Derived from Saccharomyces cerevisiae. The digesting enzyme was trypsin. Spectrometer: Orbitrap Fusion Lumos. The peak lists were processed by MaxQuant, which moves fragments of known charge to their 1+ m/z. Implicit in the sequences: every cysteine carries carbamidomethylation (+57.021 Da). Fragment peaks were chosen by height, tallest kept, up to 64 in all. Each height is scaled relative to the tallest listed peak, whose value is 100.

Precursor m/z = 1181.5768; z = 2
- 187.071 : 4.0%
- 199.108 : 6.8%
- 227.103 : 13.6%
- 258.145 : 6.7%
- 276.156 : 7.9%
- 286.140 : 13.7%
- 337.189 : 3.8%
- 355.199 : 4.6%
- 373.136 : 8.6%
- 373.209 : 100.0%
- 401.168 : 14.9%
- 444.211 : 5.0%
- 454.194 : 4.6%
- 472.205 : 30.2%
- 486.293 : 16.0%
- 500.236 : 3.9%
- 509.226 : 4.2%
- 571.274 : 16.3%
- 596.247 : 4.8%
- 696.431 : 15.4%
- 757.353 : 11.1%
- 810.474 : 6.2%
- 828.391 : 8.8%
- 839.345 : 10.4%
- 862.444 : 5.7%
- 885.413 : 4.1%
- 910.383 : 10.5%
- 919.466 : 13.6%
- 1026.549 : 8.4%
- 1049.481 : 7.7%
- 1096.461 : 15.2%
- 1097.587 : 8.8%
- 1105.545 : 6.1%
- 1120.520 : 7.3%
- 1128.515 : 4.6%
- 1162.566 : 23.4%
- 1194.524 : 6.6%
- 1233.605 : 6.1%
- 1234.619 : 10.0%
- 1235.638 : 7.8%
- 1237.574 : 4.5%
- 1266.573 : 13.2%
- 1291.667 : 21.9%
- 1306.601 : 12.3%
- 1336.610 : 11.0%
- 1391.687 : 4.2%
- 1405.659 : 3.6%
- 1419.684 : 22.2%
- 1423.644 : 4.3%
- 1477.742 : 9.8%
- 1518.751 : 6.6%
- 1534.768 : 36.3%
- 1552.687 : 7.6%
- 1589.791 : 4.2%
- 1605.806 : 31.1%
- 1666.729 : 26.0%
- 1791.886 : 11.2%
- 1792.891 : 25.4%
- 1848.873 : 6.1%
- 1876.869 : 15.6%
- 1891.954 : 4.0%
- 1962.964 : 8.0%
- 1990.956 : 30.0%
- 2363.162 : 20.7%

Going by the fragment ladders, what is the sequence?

Precursor at m/z 1181.5768 and 2+, hence neutral mass 2361.139 Da.

y series | from C-terminus | start H2O + H+ (19.018):
y2 276.156: +257.138 = perhaps E + K, or R + T (order unknown)
y3 373.209: +97.053 = P
y4 486.293: +113.084 = L/I
y6 696.431: +210.138 = perhaps L/I + P (order unknown)
y7 810.474: +114.043 = N
y9 1026.549: +216.075 = perhaps D + T, or E + S (order unknown)
y10 1097.587: +71.038 = A
y12 1291.667: +194.080 = perhaps G + H (order unknown)
y13 1477.742: +186.075 = W
y14 1534.768: +57.026 = G
y15 1605.806: +71.038 = A
y16 1791.886: +186.080 = W
From: last y ion; to: whole peptide (MH+); difference: 570.26 = residues left unassigned

b ladder, starting at 1.007 for a proton, read from the N-terminus:
b? 187.071: +186.064 = perhaps W, or A + D, or E + G (order unknown)
b? 286.140: +99.069 = V
b? 401.168: +115.028 = D
b? 472.205: +71.037 = A
b? 571.274: +99.069 = V
b? 757.353: +186.079 = W
b? 828.391: +71.038 = A
b? 885.413: +57.022 = G
b? 1128.515: +243.102 = perhaps D + K, or D + Q, or E + N, or G + W (order unknown)
b? 1336.610: +208.095 = perhaps A + H (order unknown)
b? 1423.644: +87.034 = S
b? 1552.687: +129.043 = E
b? 1666.729: +114.042 = N
b? 1876.869: +210.140 = perhaps L/I + P (order unknown)

Given the precursor mass, the b ion at 1128.515 and the y ion at 1291.667 break bonds that are 57.03 apart: G
Given the precursor mass, the b ion at 1128.515 and the y ion at 1097.587 break bonds that are 137.05 apart: H

So far the sequence reads <gap 186.064>VDAVWAGWGHASEN<gap 210.140>LP<gap 257.138>, with masses in place of the unread parts. I and L are not distinguished.

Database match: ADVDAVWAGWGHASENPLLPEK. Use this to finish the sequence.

186.064 Da is AD, whose residues add up to 186.064.
210.140 Da is PL, whose residues add up to 210.137.
257.138 Da is EK, whose residues add up to 257.138.
Whole peptide: calculated 2361.139 Da, measured 2361.139.

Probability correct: 0.99
Fragment matches:
b2 187.071
int(PE-CO) 199.108
int(PE) 227.103
a3 258.145
y2 276.156
b3 286.140
y3-H2O 355.199
y3 373.209
b4 401.168
a5 444.211
b5-H2O 454.194
b5 472.205
y4 486.293
b6 571.274
y6 696.431
b7 757.353
y7 810.474
b8 828.391
b9 885.413
y9 1026.549
y10 1097.587
b11 1128.515
y12 1291.667
b13 1336.610
b14 1423.644
y13 1477.742
y14 1534.768
b15 1552.687
y15 1605.806
b16 1666.729
y16 1791.886
a18 1848.873
b18 1876.869